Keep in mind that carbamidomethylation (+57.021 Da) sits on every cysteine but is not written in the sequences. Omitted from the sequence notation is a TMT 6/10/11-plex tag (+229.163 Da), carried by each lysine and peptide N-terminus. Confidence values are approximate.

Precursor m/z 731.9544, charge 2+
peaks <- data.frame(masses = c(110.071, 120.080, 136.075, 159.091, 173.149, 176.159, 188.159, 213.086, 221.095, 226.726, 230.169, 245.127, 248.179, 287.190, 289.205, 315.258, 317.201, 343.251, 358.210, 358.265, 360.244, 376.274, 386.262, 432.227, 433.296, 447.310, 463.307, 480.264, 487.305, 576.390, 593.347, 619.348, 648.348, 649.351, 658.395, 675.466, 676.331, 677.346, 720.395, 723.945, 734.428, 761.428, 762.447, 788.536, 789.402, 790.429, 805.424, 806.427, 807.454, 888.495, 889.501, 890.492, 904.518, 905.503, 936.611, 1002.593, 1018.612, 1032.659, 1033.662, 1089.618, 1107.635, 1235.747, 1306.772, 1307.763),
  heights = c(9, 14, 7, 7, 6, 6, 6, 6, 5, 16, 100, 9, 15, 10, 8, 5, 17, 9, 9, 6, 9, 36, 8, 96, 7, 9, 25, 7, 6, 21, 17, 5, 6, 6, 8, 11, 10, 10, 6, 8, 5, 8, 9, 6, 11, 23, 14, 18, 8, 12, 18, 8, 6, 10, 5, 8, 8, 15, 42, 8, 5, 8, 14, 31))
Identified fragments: 376.274 y1 | 447.310 y2 | 287.190 b1 | 386.262 b2 | 487.305 b3 | 790.429 b6 | 358.265 a2 | 230.169 intact tag
Matches:
* GVTMTALLAK (prob. 0.90)
Molecular formula: C60[13C]8H121N13[15N]2O17S
Calculated mass: 1461.8995 Da
Mass error: -3.6 ppm
Share of listed intensity explained: 22%
Backbone bonds with an ion: 6 of 9
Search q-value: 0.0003
Observed mass: 1461.894 Da
Order taken from the database: M4-A6
Further peaks fit a co-eluting peptide: SDPFLVISK [z=2] - 432.227 b2 | 463.307 y2 | 576.390 y3 | 675.466 y4 | 788.536 y5 | 888.495 b6 | 1032.659 y7

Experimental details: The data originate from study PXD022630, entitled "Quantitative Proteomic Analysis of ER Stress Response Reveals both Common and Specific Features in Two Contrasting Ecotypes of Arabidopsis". The sample analysed here came from Arabidopsis thaliana. Experimental condition: material: whole seedlings. The protein sample was treated with trypsin for digestion. Mass spectrometer: Q Exactive. Fragmentation method: HCD.